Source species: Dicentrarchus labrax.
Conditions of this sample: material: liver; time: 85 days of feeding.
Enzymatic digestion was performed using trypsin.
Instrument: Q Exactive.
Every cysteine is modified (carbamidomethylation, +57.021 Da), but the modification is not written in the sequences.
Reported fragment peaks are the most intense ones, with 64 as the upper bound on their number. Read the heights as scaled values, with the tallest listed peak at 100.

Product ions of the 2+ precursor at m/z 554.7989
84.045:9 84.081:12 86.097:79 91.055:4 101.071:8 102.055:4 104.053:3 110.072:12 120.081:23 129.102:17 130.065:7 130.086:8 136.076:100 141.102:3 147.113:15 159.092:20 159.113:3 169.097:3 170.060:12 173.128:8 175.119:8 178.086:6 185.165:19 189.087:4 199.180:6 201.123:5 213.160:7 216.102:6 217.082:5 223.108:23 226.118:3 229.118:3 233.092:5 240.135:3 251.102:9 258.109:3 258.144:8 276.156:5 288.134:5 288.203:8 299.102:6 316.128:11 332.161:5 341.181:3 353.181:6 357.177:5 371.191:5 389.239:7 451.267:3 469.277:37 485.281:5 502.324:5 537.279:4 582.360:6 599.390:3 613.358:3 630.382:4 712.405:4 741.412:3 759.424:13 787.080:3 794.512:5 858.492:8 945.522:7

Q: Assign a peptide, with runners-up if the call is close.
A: YSVEQLLEK
Posterior probability: 99%
Alternative assignments: nothing close

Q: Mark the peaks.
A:
84.045  imm E-H2O
84.081  imm K-NH3
86.097  imm L/I
101.071  imm Q
102.055  imm E
129.102  y1-H2O
130.086  y1-NH3
136.076  imm Y
147.113  y1
201.123  internal VE-CO
223.108  a2
229.118  internal VE
233.092  b2-H2O
251.102  b2
258.109  internal EQ
258.144  y2-H2O
276.156  y2
332.161  b3-H2O
353.181  internal EQL-H2O
357.177  internal VEQ
371.191  internal EQL
389.239  y3
502.324  y4
613.358  y5-NH3
630.382  y5
741.412  y6-H2O
759.424  y6
858.492  y7
945.522  y8

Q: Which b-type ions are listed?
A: b2.

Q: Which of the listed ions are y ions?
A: y1, y2, y3, y4, y5, y6, y7 and y8.